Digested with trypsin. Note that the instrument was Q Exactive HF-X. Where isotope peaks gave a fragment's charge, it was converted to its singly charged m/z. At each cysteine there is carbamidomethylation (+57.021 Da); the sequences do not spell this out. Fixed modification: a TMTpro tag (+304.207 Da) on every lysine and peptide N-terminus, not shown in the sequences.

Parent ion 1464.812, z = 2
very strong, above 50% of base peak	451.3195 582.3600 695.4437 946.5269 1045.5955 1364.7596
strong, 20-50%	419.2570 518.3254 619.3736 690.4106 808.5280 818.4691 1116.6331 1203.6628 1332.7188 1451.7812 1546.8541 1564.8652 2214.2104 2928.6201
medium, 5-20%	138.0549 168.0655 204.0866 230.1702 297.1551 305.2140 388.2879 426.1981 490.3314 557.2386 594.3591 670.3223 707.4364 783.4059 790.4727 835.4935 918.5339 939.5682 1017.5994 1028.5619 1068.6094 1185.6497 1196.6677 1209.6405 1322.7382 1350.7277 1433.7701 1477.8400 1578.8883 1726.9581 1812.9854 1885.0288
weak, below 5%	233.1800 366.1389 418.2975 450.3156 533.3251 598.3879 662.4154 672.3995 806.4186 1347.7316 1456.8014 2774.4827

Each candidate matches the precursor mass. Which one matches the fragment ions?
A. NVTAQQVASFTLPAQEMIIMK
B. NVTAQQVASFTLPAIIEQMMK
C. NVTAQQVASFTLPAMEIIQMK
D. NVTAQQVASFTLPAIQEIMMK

A, namely NVTAQQVASFTLPAQEMIIMK.

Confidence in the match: near certain
Explained peaks: {"internal PAQ": 297.16, "whole tag": 305.21, "b1": 419.26, "internal PAQE": 426.20, "y1": 451.32, "a2": 490.33, "b2": 518.33, "internal PAQEM": 557.24, "y2": 582.36, "b3": 619.37, "a4": 662.42, "internal PAQEMI": 670.32, "b4-H2O": 672.40, "b4": 690.41, "y3": 695.44, "a5": 790.47, "y4": 808.53, "b5": 818.47, "a6": 918.53, "y5": 939.57, "b6": 946.53, "a7": 1017.60, "b7-NH3": 1028.56, "b7": 1045.60, "y6": 1068.61, "b8": 1116.63, "b9-H2O": 1185.65, "y7": 1196.67, "b9": 1203.66, "a10": 1322.74, "b10-H2O": 1332.72, "y9-NH3": 1347.73, "b10": 1350.73, "y9": 1364.76, "b11-H2O": 1433.77, "b11": 1451.78, "y10": 1477.84, "b12-H2O": 1546.85, "b12": 1564.87, "y11": 1578.89, "y13": 1812.99, "precursor": 2928.62}